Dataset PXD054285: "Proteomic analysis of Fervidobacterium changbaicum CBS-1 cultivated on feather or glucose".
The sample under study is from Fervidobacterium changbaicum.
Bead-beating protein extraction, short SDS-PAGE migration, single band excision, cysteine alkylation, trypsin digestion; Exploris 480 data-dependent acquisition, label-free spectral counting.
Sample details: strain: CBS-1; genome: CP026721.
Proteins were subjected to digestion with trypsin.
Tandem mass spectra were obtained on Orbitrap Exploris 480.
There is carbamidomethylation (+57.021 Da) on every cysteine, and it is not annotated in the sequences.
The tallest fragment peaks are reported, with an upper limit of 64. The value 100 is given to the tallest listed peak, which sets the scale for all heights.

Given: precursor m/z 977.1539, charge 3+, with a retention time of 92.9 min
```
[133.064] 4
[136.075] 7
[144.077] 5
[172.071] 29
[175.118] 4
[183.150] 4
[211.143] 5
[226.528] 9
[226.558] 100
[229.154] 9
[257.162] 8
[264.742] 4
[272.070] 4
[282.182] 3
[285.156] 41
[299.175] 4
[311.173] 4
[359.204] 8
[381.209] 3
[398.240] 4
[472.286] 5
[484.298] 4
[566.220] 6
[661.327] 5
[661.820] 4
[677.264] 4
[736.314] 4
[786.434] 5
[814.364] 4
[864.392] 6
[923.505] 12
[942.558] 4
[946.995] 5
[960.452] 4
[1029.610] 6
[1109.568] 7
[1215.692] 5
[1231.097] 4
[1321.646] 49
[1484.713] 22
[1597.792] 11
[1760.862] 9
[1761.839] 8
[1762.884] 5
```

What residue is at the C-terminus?
It is arginine (R).

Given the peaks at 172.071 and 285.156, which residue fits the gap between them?
The gap is 113.085, which matches leucine or isoleucine (L/I), residue mass 113.084.

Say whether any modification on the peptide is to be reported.
No, there is none to report.

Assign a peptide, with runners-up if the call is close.
- NGILAGAAVDTWYLYPDADHSVQLPSR - 99%

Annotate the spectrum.
136.075 → imm(Y)
144.077 → a2+
172.071 → b2+
175.118 → y1+
183.150 → int LP-CO
211.143 → int LP
257.162 → a3+
285.156 → b3+
359.204 → y3+
381.209 → b4-NH3+
398.240 → b4+
472.286 → y4+
566.220 → int DTWY
661.327 → y12++
923.505 → y8+
1109.568 → y10+
1231.097 → y22++
1321.646 → y12+
1484.713 → y13+
1597.792 → y14+
1760.862 → y15+

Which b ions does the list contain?
b2, b3 and b4.

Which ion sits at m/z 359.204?
At m/z 359.204: y3+, corresponding to the last 3 residues (PSR), charge 1+.